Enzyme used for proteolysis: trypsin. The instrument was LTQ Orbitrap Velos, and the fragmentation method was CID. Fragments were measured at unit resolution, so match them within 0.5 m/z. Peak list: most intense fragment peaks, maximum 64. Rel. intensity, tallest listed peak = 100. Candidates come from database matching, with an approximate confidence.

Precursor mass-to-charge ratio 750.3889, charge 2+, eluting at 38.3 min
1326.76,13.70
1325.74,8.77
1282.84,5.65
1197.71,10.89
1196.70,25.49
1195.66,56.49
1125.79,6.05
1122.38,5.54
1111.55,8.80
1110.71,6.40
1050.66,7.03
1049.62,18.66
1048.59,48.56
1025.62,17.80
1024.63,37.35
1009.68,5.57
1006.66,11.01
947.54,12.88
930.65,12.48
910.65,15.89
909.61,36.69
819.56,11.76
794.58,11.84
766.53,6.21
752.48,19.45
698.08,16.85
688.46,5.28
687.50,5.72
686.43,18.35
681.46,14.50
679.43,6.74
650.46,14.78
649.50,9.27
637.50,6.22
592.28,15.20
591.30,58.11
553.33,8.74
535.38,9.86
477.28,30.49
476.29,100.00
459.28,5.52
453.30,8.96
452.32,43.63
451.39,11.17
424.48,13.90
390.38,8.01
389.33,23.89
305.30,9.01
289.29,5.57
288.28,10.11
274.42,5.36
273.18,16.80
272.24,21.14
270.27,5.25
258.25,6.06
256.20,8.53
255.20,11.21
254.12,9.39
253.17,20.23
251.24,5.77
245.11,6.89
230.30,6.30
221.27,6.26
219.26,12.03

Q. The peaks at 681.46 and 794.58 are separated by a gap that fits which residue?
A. The difference is 113.12, which corresponds to leucine or isoleucine (L/I), residue mass 113.08.

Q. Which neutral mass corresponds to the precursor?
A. Result 1498.763 Da; calc: (m/z − 1.00728) × 2.

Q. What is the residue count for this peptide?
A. It contains 10 residues.

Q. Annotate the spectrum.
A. 272.24 y2-H2O | 389.33 y3 | 390.38 y3 13C | 424.48 a1 | 452.32 b1 | 453.30 b1 13C | 459.28 y4-NH3 | 476.29 y4 | 477.28 y4 13C | 535.38 b2-H2O | 553.33 b2 | 591.30 y5 | 592.28 y5 13C | 681.46 b3 | 766.53 a4 | 794.58 b4 | 819.56 y7 | 909.61 b5 | 910.65 b5 13C | 947.54 y8 | 1006.66 b6-H2O | 1024.63 b6 | 1025.62 b6 13C | 1048.59 y9 | 1049.62 y9 13C | 1111.55 b7 | 1325.74 b9

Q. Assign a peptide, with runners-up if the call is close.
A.
  (itraq8)-FTQLDDSVDR: near certain, 99%

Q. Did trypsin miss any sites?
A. No, none.